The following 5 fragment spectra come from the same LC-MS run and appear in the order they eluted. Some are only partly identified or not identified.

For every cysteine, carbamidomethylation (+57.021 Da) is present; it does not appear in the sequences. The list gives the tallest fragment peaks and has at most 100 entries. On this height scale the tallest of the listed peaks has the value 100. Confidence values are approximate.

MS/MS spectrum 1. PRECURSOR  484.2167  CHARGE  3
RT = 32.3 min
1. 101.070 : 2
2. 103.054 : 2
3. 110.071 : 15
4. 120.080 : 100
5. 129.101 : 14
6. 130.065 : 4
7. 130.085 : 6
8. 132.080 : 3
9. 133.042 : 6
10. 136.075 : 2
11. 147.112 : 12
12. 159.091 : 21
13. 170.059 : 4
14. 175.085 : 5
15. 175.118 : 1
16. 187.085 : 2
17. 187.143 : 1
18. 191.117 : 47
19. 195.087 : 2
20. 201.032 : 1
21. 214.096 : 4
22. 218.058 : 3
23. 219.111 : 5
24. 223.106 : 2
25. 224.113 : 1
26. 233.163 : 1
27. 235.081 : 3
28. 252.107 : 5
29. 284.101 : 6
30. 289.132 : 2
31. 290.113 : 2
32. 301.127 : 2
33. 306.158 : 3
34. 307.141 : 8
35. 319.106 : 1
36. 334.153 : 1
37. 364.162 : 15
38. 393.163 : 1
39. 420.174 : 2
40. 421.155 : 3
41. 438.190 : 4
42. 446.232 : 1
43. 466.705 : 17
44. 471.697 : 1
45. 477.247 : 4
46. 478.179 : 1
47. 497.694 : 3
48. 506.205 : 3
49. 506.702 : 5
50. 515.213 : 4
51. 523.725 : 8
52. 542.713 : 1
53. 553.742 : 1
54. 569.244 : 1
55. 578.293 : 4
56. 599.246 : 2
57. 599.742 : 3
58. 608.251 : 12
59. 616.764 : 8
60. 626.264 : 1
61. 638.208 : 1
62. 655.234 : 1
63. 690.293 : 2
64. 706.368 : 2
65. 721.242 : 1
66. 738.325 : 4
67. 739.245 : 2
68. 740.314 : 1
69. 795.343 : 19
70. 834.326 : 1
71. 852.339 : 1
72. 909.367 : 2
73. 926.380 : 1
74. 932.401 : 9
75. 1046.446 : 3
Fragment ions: 120.080 imm. F | 191.117 a2 | 159.091 imm. W | 795.343 y7 | 466.705 y8++ | 110.071 imm. H | 364.162 y3 | 129.101 y1-H2O | 608.251 y10-NH3++ | 147.112 y1 | 932.401 y8 | 307.141 y2 | 523.725 y9++ | 616.764 y10++ | 130.085 y1-NH3 | 133.042 imm. C(cam) | 219.111 b2 | 252.107 NH internal | 477.247 y4 | 515.213 y9-NH3++ | 578.293 y5 | 738.325 y6 | 1046.446 y9 | 306.158 FW-CO internal | 218.058 GC internal | 195.087 HG internal | 690.293 y11++ | 289.132 y2-H2O | 301.127 WN internal | 290.113 y2-NH3 | 334.153 FW internal | 224.113 NH-CO internal | 319.106 GCT internal
Interpretation: AFWNHGCTLGCK 99%

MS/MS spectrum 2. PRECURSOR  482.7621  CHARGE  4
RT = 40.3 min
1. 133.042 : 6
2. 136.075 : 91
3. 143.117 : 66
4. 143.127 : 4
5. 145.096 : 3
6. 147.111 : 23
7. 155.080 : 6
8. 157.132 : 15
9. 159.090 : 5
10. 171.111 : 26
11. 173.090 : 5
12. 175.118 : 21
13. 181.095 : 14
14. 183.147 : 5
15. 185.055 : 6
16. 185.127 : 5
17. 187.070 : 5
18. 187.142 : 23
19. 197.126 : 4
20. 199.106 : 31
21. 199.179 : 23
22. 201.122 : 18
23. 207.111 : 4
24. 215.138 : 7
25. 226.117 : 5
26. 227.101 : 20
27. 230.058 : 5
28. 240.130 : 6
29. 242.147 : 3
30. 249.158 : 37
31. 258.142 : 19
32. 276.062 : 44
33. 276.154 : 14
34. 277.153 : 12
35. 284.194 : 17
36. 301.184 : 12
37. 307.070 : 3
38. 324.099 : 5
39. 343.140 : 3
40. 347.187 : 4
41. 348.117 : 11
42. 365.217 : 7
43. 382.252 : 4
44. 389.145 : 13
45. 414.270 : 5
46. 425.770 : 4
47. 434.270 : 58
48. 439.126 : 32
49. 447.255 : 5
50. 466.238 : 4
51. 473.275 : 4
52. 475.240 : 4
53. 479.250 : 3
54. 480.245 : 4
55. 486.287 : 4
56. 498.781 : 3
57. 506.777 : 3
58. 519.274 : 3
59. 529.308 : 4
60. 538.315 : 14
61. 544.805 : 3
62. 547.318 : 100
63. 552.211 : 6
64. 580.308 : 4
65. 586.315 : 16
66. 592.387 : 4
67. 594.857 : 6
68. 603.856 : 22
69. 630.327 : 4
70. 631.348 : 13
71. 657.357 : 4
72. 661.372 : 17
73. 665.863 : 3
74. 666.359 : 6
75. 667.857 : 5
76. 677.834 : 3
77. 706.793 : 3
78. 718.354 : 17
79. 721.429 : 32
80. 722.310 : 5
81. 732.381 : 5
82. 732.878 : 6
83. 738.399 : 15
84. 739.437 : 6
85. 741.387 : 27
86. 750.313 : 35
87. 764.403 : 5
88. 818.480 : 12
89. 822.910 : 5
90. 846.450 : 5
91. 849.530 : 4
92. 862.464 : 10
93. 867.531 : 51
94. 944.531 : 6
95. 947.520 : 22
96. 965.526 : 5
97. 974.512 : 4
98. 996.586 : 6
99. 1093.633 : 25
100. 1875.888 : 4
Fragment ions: 547.318 y9++ | 136.075 imm. Y | 143.117 a2 | 434.270 y7++ | 867.531 y7 | 276.062 CD internal | 249.158 LY-CO internal | 439.126 YCD internal | 721.429 PRKPLE internal | 199.106 PE-CO internal | 741.387 y12++ | 171.111 b2 | 1093.633 y9 | 147.111 y1 | 603.856 y10++ | 227.101 PE internal | 258.142 y2-H2O | 661.372 y11++ | 284.194 b3 | 538.315 y9-H2O++ | 276.154 y2 | 389.145 CDL internal | 277.153 LY internal | 365.217 y9+++ | 594.857 y10-H2O++ | 732.878 y12-NH3++ | 996.586 y8 | 133.042 imm. C(cam) | 552.211 LYCD internal | 324.099 YC internal | 822.910 y13++ | 447.255 b4 | 732.381 y12-H2O++ | 722.310 b6 | 849.530 y7-H2O | 592.387 PRKPL internal | 382.252 PRK internal | 486.287 y4
Interpretation: GLLYCDLPEPRKPLEK 99%

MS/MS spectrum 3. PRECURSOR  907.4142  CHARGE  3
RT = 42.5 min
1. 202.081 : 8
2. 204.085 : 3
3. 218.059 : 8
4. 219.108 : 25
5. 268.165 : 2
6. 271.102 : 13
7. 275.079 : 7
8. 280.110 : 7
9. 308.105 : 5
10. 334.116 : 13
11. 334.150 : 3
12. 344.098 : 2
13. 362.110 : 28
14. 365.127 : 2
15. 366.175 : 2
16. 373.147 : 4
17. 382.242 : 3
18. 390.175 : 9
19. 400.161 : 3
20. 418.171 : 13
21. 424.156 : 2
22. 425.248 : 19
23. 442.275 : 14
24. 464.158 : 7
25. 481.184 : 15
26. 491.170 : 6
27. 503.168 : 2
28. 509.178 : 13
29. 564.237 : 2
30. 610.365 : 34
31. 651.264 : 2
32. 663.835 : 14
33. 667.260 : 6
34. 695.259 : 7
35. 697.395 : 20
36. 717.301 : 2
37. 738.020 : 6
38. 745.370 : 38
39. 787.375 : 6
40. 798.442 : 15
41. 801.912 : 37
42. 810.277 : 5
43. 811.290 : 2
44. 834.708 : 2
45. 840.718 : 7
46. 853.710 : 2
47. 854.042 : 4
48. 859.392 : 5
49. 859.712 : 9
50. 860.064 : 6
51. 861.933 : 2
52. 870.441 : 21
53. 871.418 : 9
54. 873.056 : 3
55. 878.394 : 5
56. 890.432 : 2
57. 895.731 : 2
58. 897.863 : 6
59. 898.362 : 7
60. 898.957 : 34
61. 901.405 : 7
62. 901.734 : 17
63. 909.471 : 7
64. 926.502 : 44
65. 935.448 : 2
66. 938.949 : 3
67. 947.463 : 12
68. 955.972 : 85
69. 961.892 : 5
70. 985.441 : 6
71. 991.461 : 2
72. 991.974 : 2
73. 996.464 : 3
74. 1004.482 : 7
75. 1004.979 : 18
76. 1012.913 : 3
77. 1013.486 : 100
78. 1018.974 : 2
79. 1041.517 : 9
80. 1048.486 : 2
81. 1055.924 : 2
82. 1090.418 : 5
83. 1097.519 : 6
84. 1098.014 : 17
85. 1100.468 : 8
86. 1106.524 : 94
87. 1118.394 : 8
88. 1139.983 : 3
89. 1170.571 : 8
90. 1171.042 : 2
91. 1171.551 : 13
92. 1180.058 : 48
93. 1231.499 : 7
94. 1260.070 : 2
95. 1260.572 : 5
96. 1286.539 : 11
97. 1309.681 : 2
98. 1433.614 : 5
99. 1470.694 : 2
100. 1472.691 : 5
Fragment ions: 1013.486 y18++ | 1106.524 y19++ | 955.972 y17++ | 1180.058 y20++ | 926.502 y9 | 745.370 y13++ | 801.912 y14++ | 610.365 y6 | 898.957 y16++ | 362.110 b4 | 870.441 y15++ | 697.395 y7 | 425.248 y4-NH3 | 1004.979 y18-NH3++ | 901.734 precursor-NH3+++ | 1098.014 y19-NH3++ | 481.184 a5 | 798.442 y8 | 442.275 y4 | 663.835 y12++ | 334.116 a4 | 1171.551 y20-NH3++ | 509.178 b5 | 947.463 y17-NH3++ | 1041.517 y10 | 218.059 GC internal | 1118.394 b10 | 202.081 b3 | 1170.571 y11 | 275.079 GGC internal | 280.110 CF-CO internal | 898.362 b15++ M+1 | 909.471 y9-NH3 | 901.405 precursor-H2O+++ | 695.259 b6 | 1004.482 y18-H2O++ | 1231.499 b11 | 667.260 a6 | 1097.519 y19-H2O++ | 491.170 b5-H2O | 897.863 b15++ | 961.892 b16++ | 810.277 b7 | 878.394 y23+++ | 859.392 y22+++ | 1260.572 y21++ M+1 | 1472.691 y13-NH3 | 308.105 CF internal | 334.150 FW internal | 1139.983 b20++ | 890.432 y16-NH3++ | 344.098 b4-H2O | 1055.924 b18++ | 1260.070 y21++ | 268.165 PGL internal | 365.127 GCF internal | 1171.042 y20-H2O++ | 564.237 YRED internal | 424.156 DNGH internal | 861.933 y15-NH3++
Interpretation: SGGCFWDNGHLYREDQTSPAPGLR 99%

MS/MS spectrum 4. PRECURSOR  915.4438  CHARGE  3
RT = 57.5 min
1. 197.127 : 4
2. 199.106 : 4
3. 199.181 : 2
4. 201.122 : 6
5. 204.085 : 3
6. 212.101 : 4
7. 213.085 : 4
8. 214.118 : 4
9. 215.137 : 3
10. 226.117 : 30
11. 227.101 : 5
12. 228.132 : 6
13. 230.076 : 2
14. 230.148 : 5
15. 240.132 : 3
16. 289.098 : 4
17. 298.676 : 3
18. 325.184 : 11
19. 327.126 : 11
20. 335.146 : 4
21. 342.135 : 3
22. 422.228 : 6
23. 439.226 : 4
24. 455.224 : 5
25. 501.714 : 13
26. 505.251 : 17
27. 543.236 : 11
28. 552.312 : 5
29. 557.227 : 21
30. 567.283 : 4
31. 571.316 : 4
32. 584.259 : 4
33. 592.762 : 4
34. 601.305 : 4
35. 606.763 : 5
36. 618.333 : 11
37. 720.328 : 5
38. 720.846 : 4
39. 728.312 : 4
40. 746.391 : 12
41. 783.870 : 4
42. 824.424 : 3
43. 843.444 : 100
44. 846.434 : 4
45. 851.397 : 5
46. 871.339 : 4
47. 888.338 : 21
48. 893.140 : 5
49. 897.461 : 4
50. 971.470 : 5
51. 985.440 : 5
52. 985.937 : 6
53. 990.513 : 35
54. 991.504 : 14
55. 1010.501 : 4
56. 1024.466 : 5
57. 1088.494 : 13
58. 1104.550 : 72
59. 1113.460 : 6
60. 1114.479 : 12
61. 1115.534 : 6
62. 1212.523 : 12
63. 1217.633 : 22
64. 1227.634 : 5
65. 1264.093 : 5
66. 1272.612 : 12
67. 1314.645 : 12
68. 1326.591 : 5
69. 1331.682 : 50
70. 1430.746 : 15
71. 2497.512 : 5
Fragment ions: 843.444 y7 | 1104.550 y9 | 1331.682 y11 | 990.513 y8 | 226.117 PQ internal | 1217.633 y10 | 505.251 y4 | 1430.746 y12 | 1272.612 y22++ | 746.391 y6 | 1314.645 y11-NH3 | 618.333 y5 | 325.184 PQV internal | 201.122 b2 | 422.228 y7++ | 228.132 QV internal | 1264.093 y22-NH3++ | 552.312 PQVNI internal | 971.470 y17-H2O++ | 601.305 y5-NH3 | 335.146 y2 | 214.118 VN internal | 213.085 PN(deam) internal | 439.226 PQVN internal
Interpretation: SLPN(deam)DKEGSCPQVNINFPQLGLCR 55%; or SLPNDKEGSCPQ(deam)VNINFPQLGLCR 30%; or something unlisted 15%
The fragments leave the site open.

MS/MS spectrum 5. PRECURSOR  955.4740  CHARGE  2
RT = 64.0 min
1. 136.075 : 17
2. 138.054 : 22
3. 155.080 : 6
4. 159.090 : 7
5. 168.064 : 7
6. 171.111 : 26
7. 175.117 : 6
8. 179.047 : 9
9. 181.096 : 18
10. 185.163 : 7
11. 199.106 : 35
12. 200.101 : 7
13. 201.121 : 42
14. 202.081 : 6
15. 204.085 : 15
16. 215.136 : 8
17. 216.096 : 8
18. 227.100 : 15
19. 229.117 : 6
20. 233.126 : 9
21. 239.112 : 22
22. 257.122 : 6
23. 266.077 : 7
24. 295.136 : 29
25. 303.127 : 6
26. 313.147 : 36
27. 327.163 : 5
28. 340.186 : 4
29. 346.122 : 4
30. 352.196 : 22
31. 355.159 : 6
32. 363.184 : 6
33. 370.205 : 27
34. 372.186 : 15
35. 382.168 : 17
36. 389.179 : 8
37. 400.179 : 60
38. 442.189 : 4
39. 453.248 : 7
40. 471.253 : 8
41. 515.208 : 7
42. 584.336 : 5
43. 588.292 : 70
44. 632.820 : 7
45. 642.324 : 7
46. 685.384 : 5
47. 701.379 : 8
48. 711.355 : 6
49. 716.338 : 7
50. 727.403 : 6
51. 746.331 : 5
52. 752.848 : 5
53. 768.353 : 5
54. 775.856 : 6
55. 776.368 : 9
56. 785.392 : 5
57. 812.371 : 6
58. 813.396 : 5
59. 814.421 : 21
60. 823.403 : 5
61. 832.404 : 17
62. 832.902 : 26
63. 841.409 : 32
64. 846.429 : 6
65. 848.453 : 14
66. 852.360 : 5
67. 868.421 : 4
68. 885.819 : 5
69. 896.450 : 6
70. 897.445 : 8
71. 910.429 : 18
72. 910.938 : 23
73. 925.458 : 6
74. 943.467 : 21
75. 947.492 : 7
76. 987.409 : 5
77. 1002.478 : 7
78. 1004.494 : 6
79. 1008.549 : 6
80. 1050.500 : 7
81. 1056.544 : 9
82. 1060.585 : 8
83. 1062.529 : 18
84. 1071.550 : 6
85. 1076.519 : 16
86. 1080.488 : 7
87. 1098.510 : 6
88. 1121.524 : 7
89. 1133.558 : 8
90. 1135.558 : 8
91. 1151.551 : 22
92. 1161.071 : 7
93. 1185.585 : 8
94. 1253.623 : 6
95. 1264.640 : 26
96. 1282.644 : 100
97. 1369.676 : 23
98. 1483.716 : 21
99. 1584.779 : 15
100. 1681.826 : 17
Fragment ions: 1282.644 y11 | 400.179 PTNS internal | 201.121 a2 | 313.147 PTN internal | 841.409 y15++ | 295.136 PTN-H2O internal | 370.205 y3 | 832.902 y15-NH3++ | 1264.640 y11-H2O | 1369.676 y12 | 352.196 y3-H2O | 1483.716 y13 | 814.421 y7 | 943.467 y8 | 832.404 y15-H2O++ | 1681.826 y15 | 1056.544 y9 | 215.136 y2-H2O | 1185.585 y10 | 471.253 y4 | 632.820 y11-H2O++ | 303.127 TNS internal | 925.458 y8-H2O | 229.117 b2 | 584.336 y5 | 685.384 y6 | 340.186 PEL internal
Interpretation: DIPTNSPELEETLTHTI 99%

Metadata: Source species: Homo sapiens. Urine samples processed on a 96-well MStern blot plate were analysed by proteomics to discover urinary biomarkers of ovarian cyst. Sample details: material: urine; method: MStern blot, Q Exactive, 75 min gradient, DDA. Fragmented using HCD.